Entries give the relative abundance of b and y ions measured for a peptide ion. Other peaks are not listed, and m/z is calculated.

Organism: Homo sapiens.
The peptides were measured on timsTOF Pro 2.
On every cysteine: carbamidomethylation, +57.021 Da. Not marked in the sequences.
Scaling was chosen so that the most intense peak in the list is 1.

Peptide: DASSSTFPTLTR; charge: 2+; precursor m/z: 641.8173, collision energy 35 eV
[361.135,0.286] (b4)
[389.251,0.628] (y3)
[448.167,0.193] (b5)
[490.298,0.414] (y4)
[587.351,1.000] (y5)
[734.420,0.579] (y6)
[835.467,0.571] (y7)
[922.499,0.364] (y8)
[1009.531,0.307] (y9)

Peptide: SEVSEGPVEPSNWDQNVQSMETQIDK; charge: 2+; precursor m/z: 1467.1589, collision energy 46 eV
[375.224,1.000] (y3)
[733.373,0.654] (y6)
[785.368,0.556] (b8)
[914.410,0.593] (b9)
[1079.504,0.111] (y9)

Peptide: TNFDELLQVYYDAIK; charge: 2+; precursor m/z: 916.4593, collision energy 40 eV
[331.234,0.589] (y3)
[363.166,0.484] (b3)
[446.261,0.211] (y4)
[609.324,0.295] (y5)
[720.320,0.800] (b6)
[772.388,1.000] (y6)
[833.404,0.347] (b7)
[871.456,0.505] (y7)
[999.515,0.663] (y8)
[1060.531,0.800] (b9)
[1112.599,0.653] (y9)
[1354.725,0.505] (y11)
[1469.752,0.221] (y12)

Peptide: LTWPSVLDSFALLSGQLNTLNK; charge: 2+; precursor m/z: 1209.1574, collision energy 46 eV
[684.372,0.391] (b6)
[702.414,1.000] (y6)
[797.456,0.621] (b7)
[830.473,0.425] (y7)
[887.495,0.483] (y8)
[912.483,0.287] (b8)
[974.527,0.103] (y9)
[1087.611,0.609] (y10)
[1217.620,0.448] (b11)
[1271.732,0.414] (y12)
[1330.704,0.448] (b12)
[1530.820,0.126] (b14)

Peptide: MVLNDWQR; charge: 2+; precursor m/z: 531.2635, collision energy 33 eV
[303.178,0.721] (y2)
[489.257,0.708] (y3)
[604.284,0.472] (y4)
[718.327,0.795] (y5)
[831.411,1.000] (y6)
[930.479,0.360] (y7)

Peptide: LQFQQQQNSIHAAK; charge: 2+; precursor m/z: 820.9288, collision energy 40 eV
[242.150,1.000] (b2)
[289.187,0.228] (y3)
[389.218,0.630] (b3)
[426.246,0.804] (y4)
[539.330,0.728] (y5)
[626.362,0.489] (y6)
[645.336,0.837] (b5)
[740.405,0.359] (y7)
[868.464,0.630] (y8)
[901.453,0.750] (b7)
[996.522,0.685] (y9)
[1124.581,0.707] (y10)
[1252.639,0.098] (y11)
[1352.671,0.511] (b11)
[1399.708,0.446] (y12)
[1423.708,0.359] (b12)